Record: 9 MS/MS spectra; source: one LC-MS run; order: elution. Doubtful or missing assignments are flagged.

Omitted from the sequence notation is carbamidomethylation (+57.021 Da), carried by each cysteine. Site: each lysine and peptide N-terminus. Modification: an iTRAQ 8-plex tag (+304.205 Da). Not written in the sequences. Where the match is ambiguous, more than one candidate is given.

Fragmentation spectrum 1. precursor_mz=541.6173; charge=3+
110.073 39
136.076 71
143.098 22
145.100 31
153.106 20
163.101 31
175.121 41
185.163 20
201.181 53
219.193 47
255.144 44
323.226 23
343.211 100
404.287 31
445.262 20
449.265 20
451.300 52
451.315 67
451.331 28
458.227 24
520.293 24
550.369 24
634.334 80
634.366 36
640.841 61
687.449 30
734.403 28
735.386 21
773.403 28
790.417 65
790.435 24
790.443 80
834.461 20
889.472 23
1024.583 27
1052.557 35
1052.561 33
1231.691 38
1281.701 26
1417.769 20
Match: VRDDVYIDAPR [99%]
Chemical formula: C64[13C]7H115N20[15N]O22; Theoretical neutral mass: 1621.8731 Da; Explained intensity: 32%; Bond coverage: 7 of 10; Order not fixed by the main ion series: R2-D4, A9-P10
Assignments: 136.076 -> Y immonium | 175.121 -> y1 | 255.144 -> y2-NH3 | 343.211 -> y3 | 404.287 -> b1 | 445.262 -> b5^2+ | 458.227 -> y4 | 640.841 -> b8^2+ | 773.403 -> b4-NH3 | 790.435 -> b4 | 1052.561 -> b6

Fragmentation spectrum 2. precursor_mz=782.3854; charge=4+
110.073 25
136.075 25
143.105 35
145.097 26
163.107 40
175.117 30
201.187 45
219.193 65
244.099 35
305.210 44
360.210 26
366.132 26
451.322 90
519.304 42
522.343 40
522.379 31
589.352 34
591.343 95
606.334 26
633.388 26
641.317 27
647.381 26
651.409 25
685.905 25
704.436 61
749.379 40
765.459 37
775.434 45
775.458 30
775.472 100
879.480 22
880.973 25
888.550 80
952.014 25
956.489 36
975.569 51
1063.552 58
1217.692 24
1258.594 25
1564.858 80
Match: TANIALSQNMGGEDQNDPSNNEAK [90%]
Chemical formula: C113[13C]14H208N38[15N]2O49S; Theoretical neutral mass: 3125.5145 Da; Explained intensity: 34%; Bond coverage: 10 of 23; Order not fixed by the main ion series: T1-N3, Q8-N9, M10-D17, P18-S19, E22-A23
Assignments: 451.322 -> y1 | 591.343 -> b3 | 633.388 -> y3-H2O | 651.409 -> y3 | 704.436 -> b4 | 775.458 -> b5 | 879.480 -> y5 | 888.550 -> b6 | 975.569 -> b7 | 1063.552 -> y7 | 1217.692 -> b9

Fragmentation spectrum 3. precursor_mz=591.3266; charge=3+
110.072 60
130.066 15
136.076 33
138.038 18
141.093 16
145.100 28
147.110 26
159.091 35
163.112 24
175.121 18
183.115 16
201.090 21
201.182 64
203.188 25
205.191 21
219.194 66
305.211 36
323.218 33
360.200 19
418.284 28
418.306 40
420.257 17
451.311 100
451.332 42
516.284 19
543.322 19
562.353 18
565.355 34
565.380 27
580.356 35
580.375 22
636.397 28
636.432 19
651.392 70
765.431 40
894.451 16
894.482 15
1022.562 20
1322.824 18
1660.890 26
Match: LFAEEQVAEK [99%]
Chemical formula: C66[13C]14H130N18[15N]2O24; Theoretical neutral mass: 1770.9977 Da; Explained intensity: 32%; Bond coverage: 8 of 9; Protein: V-type proton ATPase subunit D (Ahy_A09g046701, A0A445BQK6); Order not fixed by the main ion series: L1-F2
Assignments: 305.211 -> cleaved tag | 451.311 -> y1 | 562.353 -> y2-H2O | 565.355 -> b2 | 580.356 -> y2 | 636.397 -> b3 | 651.392 -> y3 | 765.431 -> b4 | 894.482 -> b5 | 1022.562 -> b6

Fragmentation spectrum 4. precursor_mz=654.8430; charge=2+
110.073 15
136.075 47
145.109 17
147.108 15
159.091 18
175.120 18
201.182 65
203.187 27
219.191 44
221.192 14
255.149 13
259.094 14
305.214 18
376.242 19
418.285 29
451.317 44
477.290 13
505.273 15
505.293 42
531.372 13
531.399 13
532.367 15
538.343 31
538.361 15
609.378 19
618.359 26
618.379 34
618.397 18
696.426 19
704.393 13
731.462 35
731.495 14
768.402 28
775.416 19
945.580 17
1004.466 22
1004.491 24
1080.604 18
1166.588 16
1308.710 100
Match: GGDLGWFPR [75%]; or anything else [25%]
Assignments: 159.091 -> W immonium | 175.120 -> y1 | 255.149 -> y2-NH3 | 305.214 -> cleaved tag | 704.393 -> b5 | 775.416 -> y6

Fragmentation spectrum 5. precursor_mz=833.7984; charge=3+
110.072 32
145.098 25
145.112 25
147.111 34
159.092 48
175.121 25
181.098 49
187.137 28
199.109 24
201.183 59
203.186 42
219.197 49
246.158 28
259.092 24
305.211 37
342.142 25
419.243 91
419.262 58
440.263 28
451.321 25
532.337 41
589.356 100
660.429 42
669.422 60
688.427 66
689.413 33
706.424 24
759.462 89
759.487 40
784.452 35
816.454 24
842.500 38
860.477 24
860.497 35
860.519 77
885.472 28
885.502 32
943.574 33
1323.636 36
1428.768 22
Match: NIGVATPTLQEWTDFKA [99%]
Chemical formula: C100[13C]14H179N27[15N]2O33; Theoretical neutral mass: 2498.3630 Da; Explained intensity: 44%; Bond coverage: 9 of 16; Protein: Isochorismatase-like domain-containing protein (Ahy_A09g046471, A0A445BQ14); Order not fixed by the main ion series: P7-W12, F15-A17
Assignments: 159.092 -> W immonium | 305.211 -> cleaved tag | 419.262 -> b1 | 532.337 -> b2 | 589.356 -> b3 | 660.429 -> a4 | 669.422 -> y3 | 688.427 -> b4 | 759.462 -> b5 | 784.452 -> y4 | 842.500 -> b6-H2O | 860.519 -> b6 | 885.502 -> y5

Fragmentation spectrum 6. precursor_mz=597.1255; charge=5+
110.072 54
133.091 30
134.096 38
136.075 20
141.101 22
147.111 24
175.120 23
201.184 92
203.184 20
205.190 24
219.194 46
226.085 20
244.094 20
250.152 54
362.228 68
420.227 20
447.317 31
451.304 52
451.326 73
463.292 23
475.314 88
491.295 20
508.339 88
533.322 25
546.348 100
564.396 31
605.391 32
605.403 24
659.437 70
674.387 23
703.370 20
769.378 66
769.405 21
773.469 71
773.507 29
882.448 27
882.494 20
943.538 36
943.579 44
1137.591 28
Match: GIALNLENENVGIVVFGSDTAIK [90%]
Chemical formula: C119[13C]14H221N33[15N]2O41; Theoretical neutral mass: 2980.6695 Da; Explained intensity: 32%; Bond coverage: 7 of 22; Order not fixed by the main ion series: L6-A21
Assignments: 362.228 -> b1 | 447.317 -> a2 | 451.304 -> y1 | 475.314 -> b2 | 546.348 -> b3 | 564.396 -> y2 | 659.437 -> b4 | 773.469 -> b5

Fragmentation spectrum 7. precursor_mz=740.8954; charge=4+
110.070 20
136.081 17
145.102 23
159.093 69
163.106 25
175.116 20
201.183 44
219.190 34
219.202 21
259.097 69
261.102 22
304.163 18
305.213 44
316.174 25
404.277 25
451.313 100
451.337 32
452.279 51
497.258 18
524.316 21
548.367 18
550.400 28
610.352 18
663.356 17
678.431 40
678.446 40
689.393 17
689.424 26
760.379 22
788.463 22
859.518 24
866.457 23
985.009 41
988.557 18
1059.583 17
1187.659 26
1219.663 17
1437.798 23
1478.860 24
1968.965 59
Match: VGLDVAEAQHLMDGLDWQGAVK [90%]
Chemical formula: C117[13C]14H210N34[15N]2O39S; Theoretical neutral mass: 2959.5687 Da; Explained intensity: 44%; Bond coverage: 10 of 21; Protein: Dienelactone hydrolase domain-containing protein (Ahy_B03g067178, A0A445A5Z7); Order not fixed by the main ion series: G2-D4, V5-A6, H10-L11, M12-D16, W17-Q18, G19-V21
Assignments: 110.070 -> H immonium | 159.093 -> W immonium | 305.213 -> cleaved tag | 404.277 -> b1 | 451.313 -> y1 | 678.446 -> y4 | 689.424 -> b4 | 859.518 -> b6 | 985.009 -> b16^2+ | 988.557 -> b7 | 1059.583 -> b8 | 1187.659 -> b9 | 1437.798 -> b11 | 1968.965 -> b16

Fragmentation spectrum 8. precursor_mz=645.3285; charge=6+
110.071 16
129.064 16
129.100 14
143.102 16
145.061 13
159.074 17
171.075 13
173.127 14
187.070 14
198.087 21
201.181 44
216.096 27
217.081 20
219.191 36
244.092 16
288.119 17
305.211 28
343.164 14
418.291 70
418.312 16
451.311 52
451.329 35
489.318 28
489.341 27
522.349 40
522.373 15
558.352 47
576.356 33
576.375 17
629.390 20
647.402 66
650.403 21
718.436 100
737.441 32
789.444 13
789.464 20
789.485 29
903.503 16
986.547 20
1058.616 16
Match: LASAAANTVTDAAEAVGHAGYEVGADASGVVSGAAK [90%]
Chemical formula: C151[13C]14H268N46[15N]2O58; Theoretical neutral mass: 3865.9907 Da; Explained intensity: 70%; Bond coverage: 11 of 35; Protein: Uncharacterized protein (DS421_19g665770, A0A6B9VBK0); Order not fixed by the main ion series: T8-V31, G33-A34
Assignments: 110.071 -> H immonium | 129.064 -> internal-AG | 145.061 -> internal-SG | 159.074 -> internal-AS | 187.070 -> internal-DA | 198.087 -> internal-NT-H2O | 216.096 -> internal-NT | 217.081 -> internal-TD | 244.092 -> internal-GAD | 288.119 -> internal-TDA | 305.211 -> cleaved tag | 418.291 -> b1 | 451.311 -> y1 | 489.341 -> b2 | 522.349 -> y2 | 558.352 -> b3-H2O | 576.375 -> b3 | 629.390 -> b4-H2O | 647.402 -> b4 | 650.403 -> y4 | 718.436 -> b5 | 737.441 -> y5 | 789.485 -> b6 | 903.503 -> b7 | 986.547 -> b8-H2O

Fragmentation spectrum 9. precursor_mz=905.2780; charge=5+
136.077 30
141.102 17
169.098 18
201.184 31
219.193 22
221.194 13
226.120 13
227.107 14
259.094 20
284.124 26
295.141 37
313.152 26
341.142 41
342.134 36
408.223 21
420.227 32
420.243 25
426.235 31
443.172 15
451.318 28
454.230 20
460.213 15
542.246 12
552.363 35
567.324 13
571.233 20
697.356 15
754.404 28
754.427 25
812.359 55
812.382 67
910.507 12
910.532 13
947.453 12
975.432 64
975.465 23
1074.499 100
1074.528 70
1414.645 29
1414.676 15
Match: DYNDYVPADGIIFFIAPEDTQIPAGSIGGGTLGVSDTK [90%]
Chemical formula: C190[13C]14H313N47[15N]2O66; Theoretical neutral mass: 4521.3053 Da; Explained intensity: 50%; Bond coverage: 10 of 37; Protein: Legume lectin domain-containing protein (Ahy_A09g041436, A0A445BCS4); Order not fixed by the main ion series: Y2-N3, P7-G10, I11-L32, G33-V34, S35-D36
Assignments: 136.077 -> Y immonium | 226.120 -> internal-PAG | 284.124 -> internal-PAD | 313.152 -> internal-PAGS | 420.243 -> b1 | 426.235 -> internal-PAGSI | 451.318 -> y1 | 454.230 -> internal-PADGI | 552.363 -> y2 | 571.233 -> internal-PEDTQ | 697.356 -> b3 | 754.427 -> y4 | 812.382 -> b4 | 910.507 -> y6 | 975.432 -> b5 | 1074.499 -> b6 | 1414.645 -> b10

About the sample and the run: The material is from Arachis hypogaea. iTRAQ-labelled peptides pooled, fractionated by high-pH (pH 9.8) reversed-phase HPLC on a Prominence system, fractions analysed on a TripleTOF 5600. Experimental condition: run type: fraction series; material: shell; extract: high-pH reversed-phase peptide fraction; itraq channels: mixed treatment conditions. The digesting enzyme was trypsin. The spectra were recorded on TripleTOF 5600.